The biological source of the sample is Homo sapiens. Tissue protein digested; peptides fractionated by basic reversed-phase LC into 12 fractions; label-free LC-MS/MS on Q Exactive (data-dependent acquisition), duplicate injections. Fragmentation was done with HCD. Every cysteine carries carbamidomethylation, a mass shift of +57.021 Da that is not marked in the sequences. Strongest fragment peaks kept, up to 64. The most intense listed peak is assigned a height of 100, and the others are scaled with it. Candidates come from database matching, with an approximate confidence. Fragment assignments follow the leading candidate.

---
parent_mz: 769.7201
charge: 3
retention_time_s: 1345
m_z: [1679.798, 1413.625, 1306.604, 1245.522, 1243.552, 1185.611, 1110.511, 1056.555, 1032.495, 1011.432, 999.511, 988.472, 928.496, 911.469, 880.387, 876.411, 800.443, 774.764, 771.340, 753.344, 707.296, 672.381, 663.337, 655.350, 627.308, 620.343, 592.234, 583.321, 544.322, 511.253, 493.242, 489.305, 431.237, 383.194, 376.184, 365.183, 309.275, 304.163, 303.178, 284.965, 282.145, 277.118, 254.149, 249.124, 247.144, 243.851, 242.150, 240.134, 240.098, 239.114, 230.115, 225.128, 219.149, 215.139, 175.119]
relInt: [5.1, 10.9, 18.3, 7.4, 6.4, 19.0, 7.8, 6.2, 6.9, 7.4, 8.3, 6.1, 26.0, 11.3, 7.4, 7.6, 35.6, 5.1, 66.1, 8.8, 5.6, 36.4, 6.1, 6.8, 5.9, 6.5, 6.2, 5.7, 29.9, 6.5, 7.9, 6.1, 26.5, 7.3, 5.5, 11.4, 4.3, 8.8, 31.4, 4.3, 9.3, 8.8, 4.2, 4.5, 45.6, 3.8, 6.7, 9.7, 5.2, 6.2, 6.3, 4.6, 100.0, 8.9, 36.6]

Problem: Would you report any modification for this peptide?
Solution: Yes, specifically oxidation on M9.

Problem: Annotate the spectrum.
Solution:
y(1) 175.119
a(2) 219.149
int(LQ) 242.150
b(2) 247.144
int(FE-CO) 249.124
int(FE) 277.118
y(2) 303.178
b(3) 376.184
y(3) 431.237
y(4) 544.322
y(5)-NH3 655.350
y(5) 672.381
y(6) 800.443
y(7)-NH3 911.469
y(7) 928.496
y(8) 1056.555
y(9) 1185.611

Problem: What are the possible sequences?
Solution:
- VFETEKLQM[Oxidation]EQQQQLQQR | 0.99